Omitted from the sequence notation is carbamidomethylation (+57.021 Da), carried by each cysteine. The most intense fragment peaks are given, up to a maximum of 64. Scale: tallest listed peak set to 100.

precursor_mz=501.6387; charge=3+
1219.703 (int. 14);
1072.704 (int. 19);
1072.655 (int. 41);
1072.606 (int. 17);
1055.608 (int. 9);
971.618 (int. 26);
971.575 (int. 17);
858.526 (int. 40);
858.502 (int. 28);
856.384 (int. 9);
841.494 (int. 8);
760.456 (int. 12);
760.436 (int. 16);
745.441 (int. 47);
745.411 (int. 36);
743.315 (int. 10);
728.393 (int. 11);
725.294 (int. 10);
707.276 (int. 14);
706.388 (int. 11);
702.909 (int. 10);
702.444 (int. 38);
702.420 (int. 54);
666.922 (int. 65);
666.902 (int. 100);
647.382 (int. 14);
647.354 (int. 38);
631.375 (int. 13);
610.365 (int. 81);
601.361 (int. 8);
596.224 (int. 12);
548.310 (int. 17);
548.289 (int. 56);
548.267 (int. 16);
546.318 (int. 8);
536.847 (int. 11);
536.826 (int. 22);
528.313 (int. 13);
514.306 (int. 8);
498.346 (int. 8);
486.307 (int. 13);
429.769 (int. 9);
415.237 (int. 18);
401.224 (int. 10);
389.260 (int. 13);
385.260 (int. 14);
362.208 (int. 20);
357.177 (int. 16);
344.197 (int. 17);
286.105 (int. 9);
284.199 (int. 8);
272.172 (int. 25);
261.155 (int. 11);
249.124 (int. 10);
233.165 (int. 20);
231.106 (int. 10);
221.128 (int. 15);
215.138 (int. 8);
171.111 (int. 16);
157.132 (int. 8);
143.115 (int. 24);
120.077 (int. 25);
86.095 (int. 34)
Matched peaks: 631.375 -> y5 | 745.411 -> y6 | 858.502 -> y7 | 971.575 -> y8 | 486.307 -> y8++ | 1072.655 -> y9 | 536.826 -> y9++ | 1219.703 -> y10 | 610.365 -> y10++ | 666.902 -> y11++ | 702.420 -> y12++ | 171.111 -> b2 | 284.199 -> b3 | 728.393 -> y6-NH3 | 841.494 -> y7-NH3 | 1055.608 -> y9-NH3 | 528.313 -> y9-NH3++ | 601.361 -> y10-H2O++ | 514.306 -> b5-H2O | 143.115 -> a2 | 215.138 -> internal TL | 221.128 -> internal FT-CO | 249.124 -> internal FT | 344.197 -> internal IFT-H2O | 357.177 -> internal INE | 362.208 -> internal IFT | 86.095 -> imm(L/I)
What it could be:
1. VAIFTLINEINKK [99%]
Molecular formula: C70H119N17O19; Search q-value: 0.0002; Taxon: Homo sapiens; Residues the ladder does not order: E9-K13

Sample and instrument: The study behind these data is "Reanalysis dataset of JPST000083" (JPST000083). Taxon: Homo sapiens. Recorded for this sample: strain: 414C2 induced pluripotent stem cell line; material: cells. The protease here was trypsin. The spectra were recorded on TripleTOF 5600.